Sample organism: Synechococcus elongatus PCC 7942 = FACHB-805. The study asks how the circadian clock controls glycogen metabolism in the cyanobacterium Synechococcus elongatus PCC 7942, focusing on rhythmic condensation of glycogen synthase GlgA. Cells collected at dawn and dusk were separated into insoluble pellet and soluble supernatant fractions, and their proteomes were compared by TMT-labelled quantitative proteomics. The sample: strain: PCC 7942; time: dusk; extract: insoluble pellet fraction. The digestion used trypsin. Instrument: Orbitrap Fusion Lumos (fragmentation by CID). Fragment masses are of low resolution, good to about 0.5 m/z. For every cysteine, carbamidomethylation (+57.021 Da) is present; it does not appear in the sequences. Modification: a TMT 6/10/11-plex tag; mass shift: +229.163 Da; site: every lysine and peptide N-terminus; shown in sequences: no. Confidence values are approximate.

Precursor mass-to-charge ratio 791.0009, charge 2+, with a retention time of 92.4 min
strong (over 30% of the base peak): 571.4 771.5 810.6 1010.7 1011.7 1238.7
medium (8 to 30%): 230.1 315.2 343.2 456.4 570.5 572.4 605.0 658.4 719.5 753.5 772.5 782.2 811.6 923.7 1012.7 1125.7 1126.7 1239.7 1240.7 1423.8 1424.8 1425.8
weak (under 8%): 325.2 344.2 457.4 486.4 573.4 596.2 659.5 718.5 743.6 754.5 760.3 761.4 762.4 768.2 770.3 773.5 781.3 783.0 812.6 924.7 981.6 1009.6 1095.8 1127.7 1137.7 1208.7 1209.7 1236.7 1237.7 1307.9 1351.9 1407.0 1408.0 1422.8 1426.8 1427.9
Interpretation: IIDSLPINLVVR (almost certain, 99%)
Modifications: only the fixed ones | Molecular formula: C70[13C]4H130N17[15N]O19 | Monoisotopic mass: 1579.9864 Da | Mass error: +0.5 ppm | Explained intensity: 75% | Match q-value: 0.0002 | Organism: Synechococcus elongatus | Neutral mass: 1579.987 Da
Peak identities:
- a1, 315.2
- b1, 343.2
- b2, 456.4
- b2 M+1, 457.4
- y4, 486.4
- b3, 571.4
- b3 M+1, 572.4
- b4, 658.4
- b4 M+1, 659.5
- a5, 743.6
- b5-H2O, 753.5
- b5, 771.5
- b5 M+1, 772.5
- p-H2O++, 782.2
- y7, 810.6
- y7 M+1, 811.6
- y8, 923.7
- y8 M+1, 924.7
- b7, 981.6
- y9, 1010.7
- y9 M+1, 1011.7
- b8, 1095.8
- y10, 1125.7
- y10 M+1, 1126.7
- b9, 1208.7
- b9 M+1, 1209.7
- y11, 1238.7
- y11 M+1, 1239.7
- b10, 1307.9
- b11, 1407.0
- b11 M+1, 1408.0